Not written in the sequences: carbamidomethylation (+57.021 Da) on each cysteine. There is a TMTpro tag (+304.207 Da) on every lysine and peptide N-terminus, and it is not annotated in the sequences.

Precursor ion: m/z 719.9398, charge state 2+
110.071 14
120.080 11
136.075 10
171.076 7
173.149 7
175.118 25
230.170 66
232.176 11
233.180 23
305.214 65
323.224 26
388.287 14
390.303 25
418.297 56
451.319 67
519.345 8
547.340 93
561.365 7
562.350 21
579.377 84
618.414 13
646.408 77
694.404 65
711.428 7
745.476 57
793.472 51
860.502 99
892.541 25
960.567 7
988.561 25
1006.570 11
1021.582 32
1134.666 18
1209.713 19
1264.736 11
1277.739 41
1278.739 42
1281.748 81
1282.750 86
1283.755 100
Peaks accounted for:
ion	m/z
y1	451.32
y2	579.38
y3	694.40
y4	793.47
y5	892.54
y6	1021.58
b1	418.30
b2	547.34
b3	646.41
b4	745.48
b5	860.50
b6	988.56
y2-H2O	561.37
y2-NH3	562.35
a1	390.30
a2	519.35
a3	618.41
a6	960.57
parent-NH3(2+)	711.43
intact tag	305.21
Top hit: LEVVDQK (confidence 99%)
Error: -2.6 ppm
Intensity explained: 59%
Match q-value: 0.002
Source protein: Growth/differentiation factor 10 (GDF10, P55107)
Residues: 106-112
Taxon: Homo sapiens
Measured neutral mass: 1437.865 Da

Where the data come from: The biological material was derived from Homo sapiens. enzyme=trypsin. Peptides were fragmented with HCD and the spectra were recorded on Orbitrap Exploris 480.